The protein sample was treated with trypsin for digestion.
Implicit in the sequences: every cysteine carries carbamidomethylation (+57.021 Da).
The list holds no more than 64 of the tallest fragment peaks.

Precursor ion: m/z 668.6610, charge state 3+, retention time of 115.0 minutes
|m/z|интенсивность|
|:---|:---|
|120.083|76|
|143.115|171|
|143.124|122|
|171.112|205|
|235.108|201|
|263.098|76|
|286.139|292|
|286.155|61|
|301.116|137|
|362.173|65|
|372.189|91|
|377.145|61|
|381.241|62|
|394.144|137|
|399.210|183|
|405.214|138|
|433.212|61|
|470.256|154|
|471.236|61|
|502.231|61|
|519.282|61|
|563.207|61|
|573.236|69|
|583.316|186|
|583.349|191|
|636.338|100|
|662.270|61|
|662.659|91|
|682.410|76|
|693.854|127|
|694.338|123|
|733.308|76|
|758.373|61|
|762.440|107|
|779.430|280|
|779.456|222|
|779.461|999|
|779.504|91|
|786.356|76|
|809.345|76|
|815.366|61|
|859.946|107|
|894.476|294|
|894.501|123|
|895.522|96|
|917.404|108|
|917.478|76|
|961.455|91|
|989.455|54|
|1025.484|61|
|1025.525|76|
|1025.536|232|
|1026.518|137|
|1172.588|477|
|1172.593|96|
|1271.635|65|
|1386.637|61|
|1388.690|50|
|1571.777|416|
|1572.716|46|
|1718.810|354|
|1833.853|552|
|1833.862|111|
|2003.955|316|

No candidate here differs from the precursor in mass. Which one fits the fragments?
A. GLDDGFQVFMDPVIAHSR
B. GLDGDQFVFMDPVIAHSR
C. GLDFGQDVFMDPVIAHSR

C
How many b and y ions does each candidate match? 14 for A, 14 for B and 17 for C.

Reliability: 99%
Peak annotations:
ion	m/z
y3	399.210
y4	470.256
y6	682.410
y7	779.456
y8	894.476
y9	1025.525
y10	1172.588
y11	1271.635
y11++	636.338
y12++	693.854
y14	1571.777
y15	1718.810
y16	1833.862
b2	171.112
b3	286.139
b4	433.212
b7	733.308
y7-NH3	762.440
b8-NH3	815.366
b9-H2O	961.455
a4	405.214
parent-H2O+++	662.659
parent	2003.955
int GQD	301.116
int DVF	362.173
int FMD	394.144
F immonium	120.083